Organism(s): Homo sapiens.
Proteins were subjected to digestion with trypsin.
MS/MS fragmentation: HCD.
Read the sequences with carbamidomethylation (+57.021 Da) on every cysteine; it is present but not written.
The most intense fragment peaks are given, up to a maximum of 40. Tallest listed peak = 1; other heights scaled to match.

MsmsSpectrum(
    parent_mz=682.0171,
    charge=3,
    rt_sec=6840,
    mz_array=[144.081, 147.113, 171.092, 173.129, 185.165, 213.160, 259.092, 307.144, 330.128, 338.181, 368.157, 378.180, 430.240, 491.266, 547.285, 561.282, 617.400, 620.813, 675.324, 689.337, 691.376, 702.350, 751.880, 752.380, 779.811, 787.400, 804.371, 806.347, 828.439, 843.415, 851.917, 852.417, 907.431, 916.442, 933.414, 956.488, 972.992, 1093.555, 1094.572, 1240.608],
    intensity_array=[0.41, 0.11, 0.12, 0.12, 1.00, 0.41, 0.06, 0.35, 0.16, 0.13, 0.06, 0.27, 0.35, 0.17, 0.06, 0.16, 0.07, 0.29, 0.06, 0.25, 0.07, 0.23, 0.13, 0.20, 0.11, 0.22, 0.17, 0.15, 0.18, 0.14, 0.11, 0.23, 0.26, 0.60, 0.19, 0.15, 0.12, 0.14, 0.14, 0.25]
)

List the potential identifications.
{"VIEEAVYFHQHSILACK": 0.99}

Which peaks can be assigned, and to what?
147.11  y(1)+
307.14  y(2)+
378.18  y(3)+
491.27  y(4)+
691.38  y(6)+
828.44  y(7)+
956.49  y(8)+
1093.56  y(9)+
547.29  y(9)++
1240.61  y(10)+
620.81  y(10)++
702.35  y(11)++
751.88  y(12)++
787.40  y(13)++
851.92  y(14)++
916.44  y(15)++
972.99  y(16)++
213.16  b(2)+
843.42  y(14)-NH3++
907.43  y(15)-H2O++
185.17  a(2)+
259.09  int. EE
330.13  int. EEA
338.18  int. HSI
752.38  y(12)++ isotope

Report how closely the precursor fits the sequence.
Computed m/z 682.0155, giving +2.3 ppm error.

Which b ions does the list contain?
b2.

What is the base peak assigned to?
What appears at m/z 185.165 is a(2)+, namely the first 2 residues (VI), charge 1+, minus CO.